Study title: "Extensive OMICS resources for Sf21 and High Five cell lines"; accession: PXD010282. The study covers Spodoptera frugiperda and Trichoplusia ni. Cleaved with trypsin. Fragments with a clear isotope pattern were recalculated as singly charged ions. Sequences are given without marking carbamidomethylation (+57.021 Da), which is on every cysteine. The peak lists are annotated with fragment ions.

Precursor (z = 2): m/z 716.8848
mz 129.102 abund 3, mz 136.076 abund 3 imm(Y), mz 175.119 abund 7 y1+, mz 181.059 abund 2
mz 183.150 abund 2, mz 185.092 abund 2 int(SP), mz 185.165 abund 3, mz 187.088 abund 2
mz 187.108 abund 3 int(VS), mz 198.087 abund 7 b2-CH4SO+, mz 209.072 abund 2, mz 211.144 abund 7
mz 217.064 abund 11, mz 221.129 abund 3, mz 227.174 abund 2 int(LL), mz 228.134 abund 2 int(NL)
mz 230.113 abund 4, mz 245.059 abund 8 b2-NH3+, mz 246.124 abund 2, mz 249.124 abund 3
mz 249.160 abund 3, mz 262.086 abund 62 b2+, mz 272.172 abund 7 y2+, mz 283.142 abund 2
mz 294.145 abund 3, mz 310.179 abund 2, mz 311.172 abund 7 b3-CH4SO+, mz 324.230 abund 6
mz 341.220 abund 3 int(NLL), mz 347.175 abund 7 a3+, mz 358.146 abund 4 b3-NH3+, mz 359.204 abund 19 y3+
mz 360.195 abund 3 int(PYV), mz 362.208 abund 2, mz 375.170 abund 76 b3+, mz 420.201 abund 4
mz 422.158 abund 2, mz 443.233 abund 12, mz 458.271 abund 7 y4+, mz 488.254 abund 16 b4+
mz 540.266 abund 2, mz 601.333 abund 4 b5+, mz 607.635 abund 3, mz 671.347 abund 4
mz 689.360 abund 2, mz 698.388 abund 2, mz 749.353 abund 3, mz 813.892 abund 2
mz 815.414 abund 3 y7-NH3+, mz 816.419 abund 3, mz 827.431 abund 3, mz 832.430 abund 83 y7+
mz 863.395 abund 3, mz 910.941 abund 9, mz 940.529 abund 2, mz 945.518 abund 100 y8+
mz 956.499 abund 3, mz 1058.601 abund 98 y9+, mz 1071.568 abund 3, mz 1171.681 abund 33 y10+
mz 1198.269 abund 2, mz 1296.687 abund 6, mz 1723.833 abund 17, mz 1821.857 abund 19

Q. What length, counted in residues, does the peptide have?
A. The peptide is 12 residues long.

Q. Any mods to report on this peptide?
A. Yes. To report: oxidation on M1.

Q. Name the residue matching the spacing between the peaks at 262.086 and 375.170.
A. Subtraction gives 113.084, which matches the residue mass of leucine or isoleucine (L/I) (113.084).

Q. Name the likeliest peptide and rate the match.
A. M(ox)NLLLNPYVSPR
Reliability: 99%

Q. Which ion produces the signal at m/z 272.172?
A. The ion observed at m/z 272.172 is y2+. It represents the last 2 residues (PR), charge 1+.

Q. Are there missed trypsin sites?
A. Zero missed sites.